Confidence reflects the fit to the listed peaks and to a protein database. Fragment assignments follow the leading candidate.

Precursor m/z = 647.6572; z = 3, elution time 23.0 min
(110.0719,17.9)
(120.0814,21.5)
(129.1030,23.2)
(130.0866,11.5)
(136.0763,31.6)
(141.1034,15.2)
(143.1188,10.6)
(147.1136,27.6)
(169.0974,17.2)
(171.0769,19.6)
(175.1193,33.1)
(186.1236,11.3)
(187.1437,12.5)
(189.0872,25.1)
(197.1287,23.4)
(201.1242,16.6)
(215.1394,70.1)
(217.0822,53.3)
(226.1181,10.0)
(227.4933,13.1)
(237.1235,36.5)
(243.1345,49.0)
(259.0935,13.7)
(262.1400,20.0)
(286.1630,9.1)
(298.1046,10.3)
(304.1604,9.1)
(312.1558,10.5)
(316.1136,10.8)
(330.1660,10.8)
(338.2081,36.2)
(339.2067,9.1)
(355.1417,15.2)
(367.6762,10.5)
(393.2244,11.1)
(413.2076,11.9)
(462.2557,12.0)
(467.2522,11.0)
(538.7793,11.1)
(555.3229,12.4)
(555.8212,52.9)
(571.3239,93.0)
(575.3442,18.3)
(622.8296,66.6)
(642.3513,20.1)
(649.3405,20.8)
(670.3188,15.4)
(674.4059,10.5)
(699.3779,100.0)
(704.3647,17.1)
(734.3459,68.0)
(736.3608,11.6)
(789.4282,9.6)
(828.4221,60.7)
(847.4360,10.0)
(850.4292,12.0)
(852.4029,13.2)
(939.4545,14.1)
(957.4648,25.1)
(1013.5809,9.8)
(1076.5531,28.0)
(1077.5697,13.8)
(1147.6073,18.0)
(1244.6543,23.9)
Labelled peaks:
mz,ion
215.1394,a2
734.3459,y6
243.1345,b2
338.2081,b3-H2O
175.1193,y1
957.4648,b8
120.0814,Imm-F
110.0719,Imm-H
939.4545,b8-H2O
413.2076,b7-NH3²⁺
393.2244,y3
316.1136,internal EDA
367.6762,y6²⁺
298.1046,internal EDA-H2O
847.4360,y7
Possible peptides:
* EILDGKWDHLPEDAFR - 90%
Calculated monoisotopic mass: 1939.9428 Da | Matched intensity: 26% | Bond coverage: 6 of 15 | Precursor neutral mass: 1939.950 Da

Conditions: Proteins were proteolysed with trypsin. Fragmentation: HCD; instrument: Q Exactive HF.